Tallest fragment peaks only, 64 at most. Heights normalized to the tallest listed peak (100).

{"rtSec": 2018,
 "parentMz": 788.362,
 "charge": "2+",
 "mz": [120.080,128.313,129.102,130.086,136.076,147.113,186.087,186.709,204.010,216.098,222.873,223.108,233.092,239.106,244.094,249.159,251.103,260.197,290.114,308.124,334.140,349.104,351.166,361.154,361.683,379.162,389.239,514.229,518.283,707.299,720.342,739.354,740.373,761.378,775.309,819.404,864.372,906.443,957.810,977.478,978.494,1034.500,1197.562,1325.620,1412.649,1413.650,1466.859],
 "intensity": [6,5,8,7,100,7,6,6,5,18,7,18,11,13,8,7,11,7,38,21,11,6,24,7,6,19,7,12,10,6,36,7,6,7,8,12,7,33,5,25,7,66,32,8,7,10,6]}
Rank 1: YSGAYGASVSDEELK
Estimated confidence: 99%
Other possibilities: none
Theoretical neutral mass: 1574.7100 Da
Intensity explained: 77%
Backbone bonds with an ion: 13 of 14
Source protein: MICOS complex subunit MIC19 (CHCHD3, Q9NX63)
Residues: 49-63
Organism: Homo sapiens
Precursor neutral mass: 1574.709 Da
Ions assigned: y_1 (147.113); y_2 (260.197); y_3 (389.239); y_4 (518.283); y_6 (720.342); y_7 (819.404); y_8 (906.443); y_9 (977.478); y_10 (1034.500); y_11 (1197.562); y_13 (1325.620); y_14 (1412.649); b_2 (251.103); b_3 (308.124); b_4 (379.162); y_1-H2O (129.102); y_1-NH3 (130.086); b_2-H2O (233.092); b_3-H2O (290.114); b_4-H2O (361.154); a_2 (223.108); a_4 (351.166); internal SGA (216.098); imm Y (136.076); y_14 M+1 (1413.650)

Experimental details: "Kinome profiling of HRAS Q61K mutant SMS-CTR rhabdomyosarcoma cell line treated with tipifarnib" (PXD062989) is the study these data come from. Organism of origin: Homo sapiens. Sample conditions: strain: SMS-CTR; material: rhabdomyosarcoma cell line; genotype: HRAS Q61K mutant; extract: multiplexed kinase inhibitor bead enrichment. The enzyme used for digestion was trypsin. Data were collected with HCD fragmentation on Q Exactive HF.